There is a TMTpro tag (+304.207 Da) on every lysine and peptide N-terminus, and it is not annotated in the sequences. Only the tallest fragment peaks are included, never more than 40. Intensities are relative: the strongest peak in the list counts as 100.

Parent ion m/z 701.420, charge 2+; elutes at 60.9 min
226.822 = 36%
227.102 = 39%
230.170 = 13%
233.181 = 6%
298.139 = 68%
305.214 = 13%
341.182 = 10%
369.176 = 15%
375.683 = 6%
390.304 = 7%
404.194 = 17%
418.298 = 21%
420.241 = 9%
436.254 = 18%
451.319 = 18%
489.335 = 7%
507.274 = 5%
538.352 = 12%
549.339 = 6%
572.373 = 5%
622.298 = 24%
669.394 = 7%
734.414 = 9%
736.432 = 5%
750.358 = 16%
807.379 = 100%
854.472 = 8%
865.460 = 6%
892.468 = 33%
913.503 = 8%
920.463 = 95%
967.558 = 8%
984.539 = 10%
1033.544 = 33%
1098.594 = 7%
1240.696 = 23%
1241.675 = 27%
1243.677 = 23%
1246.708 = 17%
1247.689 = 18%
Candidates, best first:
  LAGW(+3.99)GASK (prob. 0.40)
  anything else (prob. 0.60)
Neutral mass: 1400.825 Da
What each peak is: 305.21 cleaved tag, 390.30 a1, 418.30 b1, 451.32 y1, 489.34 b2, 538.35 y2, 736.43 b4, 913.50 y6, 984.54 y7

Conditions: Digestion of the proteins employed trypsin. MS/MS acquired on Orbitrap Fusion Lumos.